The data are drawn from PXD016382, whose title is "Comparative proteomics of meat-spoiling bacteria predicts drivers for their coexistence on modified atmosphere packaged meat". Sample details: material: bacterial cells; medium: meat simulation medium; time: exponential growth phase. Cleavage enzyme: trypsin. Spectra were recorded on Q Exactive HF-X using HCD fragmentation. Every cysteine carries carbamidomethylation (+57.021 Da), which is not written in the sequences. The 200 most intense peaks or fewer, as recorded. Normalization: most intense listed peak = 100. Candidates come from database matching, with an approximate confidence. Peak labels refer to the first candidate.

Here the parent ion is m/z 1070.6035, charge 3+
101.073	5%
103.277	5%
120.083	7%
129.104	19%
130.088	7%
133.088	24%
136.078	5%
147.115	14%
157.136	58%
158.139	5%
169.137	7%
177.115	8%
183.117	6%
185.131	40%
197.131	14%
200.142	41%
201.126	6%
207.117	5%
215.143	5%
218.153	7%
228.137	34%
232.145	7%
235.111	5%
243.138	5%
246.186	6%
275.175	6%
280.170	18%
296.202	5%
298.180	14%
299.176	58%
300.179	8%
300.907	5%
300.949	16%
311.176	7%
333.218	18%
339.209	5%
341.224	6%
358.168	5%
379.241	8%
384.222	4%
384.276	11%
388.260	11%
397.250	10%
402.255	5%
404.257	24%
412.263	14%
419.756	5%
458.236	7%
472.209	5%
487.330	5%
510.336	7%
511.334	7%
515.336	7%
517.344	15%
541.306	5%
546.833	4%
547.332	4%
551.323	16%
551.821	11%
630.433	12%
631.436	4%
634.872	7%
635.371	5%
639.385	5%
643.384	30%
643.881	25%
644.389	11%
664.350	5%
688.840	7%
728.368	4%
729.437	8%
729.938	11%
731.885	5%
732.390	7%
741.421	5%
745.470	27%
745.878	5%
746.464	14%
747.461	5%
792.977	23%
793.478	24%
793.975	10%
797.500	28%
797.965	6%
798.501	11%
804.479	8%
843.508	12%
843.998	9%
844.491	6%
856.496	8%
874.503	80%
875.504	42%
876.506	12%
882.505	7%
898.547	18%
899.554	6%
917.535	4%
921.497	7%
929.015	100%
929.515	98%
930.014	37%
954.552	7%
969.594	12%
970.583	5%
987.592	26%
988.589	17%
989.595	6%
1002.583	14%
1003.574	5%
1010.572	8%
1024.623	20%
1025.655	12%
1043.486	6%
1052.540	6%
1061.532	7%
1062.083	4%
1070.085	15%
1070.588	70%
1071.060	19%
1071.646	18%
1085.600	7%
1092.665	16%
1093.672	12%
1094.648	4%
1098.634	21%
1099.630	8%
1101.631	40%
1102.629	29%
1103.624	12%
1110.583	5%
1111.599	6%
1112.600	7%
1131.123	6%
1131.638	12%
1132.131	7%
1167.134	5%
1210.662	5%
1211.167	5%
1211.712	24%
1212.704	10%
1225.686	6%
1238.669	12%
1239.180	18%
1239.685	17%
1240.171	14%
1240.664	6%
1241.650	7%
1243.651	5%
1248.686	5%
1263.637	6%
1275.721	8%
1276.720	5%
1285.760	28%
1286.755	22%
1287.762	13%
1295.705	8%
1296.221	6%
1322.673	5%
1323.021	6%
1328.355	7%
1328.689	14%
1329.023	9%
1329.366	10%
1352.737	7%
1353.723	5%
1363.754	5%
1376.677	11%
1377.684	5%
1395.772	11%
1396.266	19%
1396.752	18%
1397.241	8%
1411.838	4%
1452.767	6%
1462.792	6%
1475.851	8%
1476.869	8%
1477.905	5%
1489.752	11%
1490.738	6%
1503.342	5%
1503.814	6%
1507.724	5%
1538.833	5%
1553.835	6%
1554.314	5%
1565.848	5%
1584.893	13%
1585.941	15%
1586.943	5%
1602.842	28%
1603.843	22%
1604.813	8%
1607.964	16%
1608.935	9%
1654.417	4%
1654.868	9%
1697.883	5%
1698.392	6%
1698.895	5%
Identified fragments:
y1 +K	147.115
y2 +Q	275.175
y3 +L	388.260
y4 +V	487.330
y7 +PNV	797.500
y8 +T	898.547
y9 +A	969.594
y10 +E	1098.634
y11 +I	1211.712
y13 +TV	1411.838
y15 +PV	1607.964
y15²⁺	804.479
b8	921.497
b13	1376.677
b13²⁺	688.840
b14 +L	1489.752
b15 +I	1602.842
y1-H2O	129.104
y1-NH3	130.088
y10-NH3²⁺	541.306
b15-CH4SO	1538.833
b21-NH3²⁺	1112.600
b26-NH3²⁺	1353.723
Q immonium	101.073
F immonium	120.083
y7 13C	798.501
y8 13C	899.554
y10 13C	1099.630
b13 13C	1377.684
b15 13C	1603.843
What it could be:
#1 KVGM[+15.9949]TQIFTAN[-17.0265]GELIPVTVIEATPNVVLQK: doubtful
Precursor neutral mass: 3208.789 Da